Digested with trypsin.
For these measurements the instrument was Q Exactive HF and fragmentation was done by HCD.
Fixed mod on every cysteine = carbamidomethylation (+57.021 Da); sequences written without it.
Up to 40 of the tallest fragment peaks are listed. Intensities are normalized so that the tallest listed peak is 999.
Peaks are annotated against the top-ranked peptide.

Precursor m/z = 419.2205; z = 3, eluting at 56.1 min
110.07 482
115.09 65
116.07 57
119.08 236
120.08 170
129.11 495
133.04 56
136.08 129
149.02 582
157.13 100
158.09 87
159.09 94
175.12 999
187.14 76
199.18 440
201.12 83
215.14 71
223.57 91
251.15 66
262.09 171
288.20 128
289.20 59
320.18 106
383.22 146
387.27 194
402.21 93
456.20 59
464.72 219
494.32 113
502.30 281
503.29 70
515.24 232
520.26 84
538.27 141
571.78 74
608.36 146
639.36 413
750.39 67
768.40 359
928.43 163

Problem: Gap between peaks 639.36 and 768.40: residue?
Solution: It works out to 129.04, which fits glutamate (E) (residue mass 129.04).

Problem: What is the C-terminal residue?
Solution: Arginine, i.e. R.

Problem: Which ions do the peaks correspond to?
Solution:
Imm-H	110.07
Imm-C(cam)	133.04
y1-NH3	158.09
y1	175.12
int. LT-CO	187.14
a2	199.18
int. LT	215.14
int. TC	262.09
y2	288.20
y5^2+	320.18
y3	387.27
y7-NH3^2+	456.20
y7^2+	464.72
y4	502.30
y8^2+	515.24
y9^2+	571.78
y5	639.36
y6-H2O	750.39
y6	768.40
y7	928.43

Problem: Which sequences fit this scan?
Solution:
#1 ILTCEHDVLR | firm, 99%

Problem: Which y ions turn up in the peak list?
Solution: y1, y2, y3, y4, y5, y6, y7, y8 and y9.

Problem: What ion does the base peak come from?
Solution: The peak at m/z 175.12 belongs to y1, i.e. the last residue (R), charge 1+.